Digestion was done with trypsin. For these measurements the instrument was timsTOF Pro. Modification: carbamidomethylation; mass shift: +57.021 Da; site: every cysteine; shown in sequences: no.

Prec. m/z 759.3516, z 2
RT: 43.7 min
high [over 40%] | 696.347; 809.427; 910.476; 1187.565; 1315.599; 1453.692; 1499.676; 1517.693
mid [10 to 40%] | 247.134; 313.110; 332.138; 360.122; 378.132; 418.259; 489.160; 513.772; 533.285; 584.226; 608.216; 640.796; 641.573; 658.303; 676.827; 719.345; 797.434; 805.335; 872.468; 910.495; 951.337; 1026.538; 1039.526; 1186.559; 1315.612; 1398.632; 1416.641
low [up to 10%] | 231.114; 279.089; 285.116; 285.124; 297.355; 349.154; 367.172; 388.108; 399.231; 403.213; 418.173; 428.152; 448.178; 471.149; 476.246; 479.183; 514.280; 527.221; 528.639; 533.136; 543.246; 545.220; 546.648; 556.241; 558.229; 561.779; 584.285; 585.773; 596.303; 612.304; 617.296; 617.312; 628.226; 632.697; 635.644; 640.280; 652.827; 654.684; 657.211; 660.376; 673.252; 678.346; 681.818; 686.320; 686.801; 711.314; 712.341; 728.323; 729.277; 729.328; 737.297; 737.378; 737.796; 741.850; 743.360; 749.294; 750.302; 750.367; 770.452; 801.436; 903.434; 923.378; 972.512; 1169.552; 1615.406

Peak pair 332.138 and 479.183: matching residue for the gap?
A residue mass of 147.035, that of methionine (M) with oxidation, matches the observed gap of 147.045.

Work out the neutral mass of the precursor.
That works out to 1516.689 Da: (m/z − 1.00728) × 2.

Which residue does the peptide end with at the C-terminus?
K, lysine.

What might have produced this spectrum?
#1 TTEM[Oxidation]ETIYDLGTK - 99%

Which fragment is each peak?
332.138: b3
378.132: int TEM[Oxidation]
418.259: y4
479.183: b4
533.285: y5
608.216: b5
658.303: y11++
678.346: y6-H2O
696.347: y6
809.427: y7
910.495: y8
1039.526: y9
1169.552: y10-NH3
1186.559: y10
1315.612: y11
1398.632: y12-H2O
1416.641: y12
1517.693: prec

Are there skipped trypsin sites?
None present.

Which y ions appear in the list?
y4, y5, y6, y7, y8, y9, y10, y11 and y12.